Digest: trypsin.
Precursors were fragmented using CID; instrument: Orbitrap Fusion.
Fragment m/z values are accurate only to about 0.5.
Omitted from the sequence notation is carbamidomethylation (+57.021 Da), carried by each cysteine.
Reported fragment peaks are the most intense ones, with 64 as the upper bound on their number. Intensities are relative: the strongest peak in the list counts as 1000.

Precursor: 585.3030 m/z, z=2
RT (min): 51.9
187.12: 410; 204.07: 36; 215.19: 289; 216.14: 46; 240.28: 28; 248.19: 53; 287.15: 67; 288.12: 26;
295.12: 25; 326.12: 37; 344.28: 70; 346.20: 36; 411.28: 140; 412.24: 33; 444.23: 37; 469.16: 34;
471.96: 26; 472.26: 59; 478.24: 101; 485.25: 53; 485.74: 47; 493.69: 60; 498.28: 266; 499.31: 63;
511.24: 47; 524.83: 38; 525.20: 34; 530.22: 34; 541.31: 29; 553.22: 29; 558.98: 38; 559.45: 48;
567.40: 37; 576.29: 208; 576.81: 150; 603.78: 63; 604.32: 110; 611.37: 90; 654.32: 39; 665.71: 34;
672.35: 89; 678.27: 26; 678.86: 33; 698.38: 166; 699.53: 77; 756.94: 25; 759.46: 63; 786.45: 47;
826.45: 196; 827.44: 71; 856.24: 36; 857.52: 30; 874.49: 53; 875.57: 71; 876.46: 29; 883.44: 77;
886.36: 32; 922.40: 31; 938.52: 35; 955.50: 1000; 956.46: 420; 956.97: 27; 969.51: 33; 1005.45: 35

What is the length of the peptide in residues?
It has 10 residues.

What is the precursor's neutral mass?
Multiplying (m/z − 1.00728) by 2 gives a neutral mass of 1168.591 Da.

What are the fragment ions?
- 248.19: y2
- 411.28: y3
- 498.28: y4
- 611.37: y5
- 698.38: y6
- 826.45: y7
- 955.50: y8
- 478.24: y8++
- 215.19: b2
- 344.28: b3
- 472.26: b4
- 672.35: b6
- 759.46: b7
- 922.40: b8
- 938.52: y8-NH3
- 326.12: b3-H2O
- 541.31: b5-H2O
- 654.32: b6-H2O
- 1005.45: b9-H2O
- 187.12: a2
- 444.23: a4
- 576.29: precursor-H2O++
- 412.24: y3 13C
- 499.31: y4 13C
- 699.53: y6 13C
- 827.44: y7 13C
- 956.46: y8 13C

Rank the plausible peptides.
TIEQSLSYTK 0.99

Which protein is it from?
RNA helicase (AB1Y20_014677, A0AB34IDK0), residues 47 to 56.

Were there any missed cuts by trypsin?
None were missed.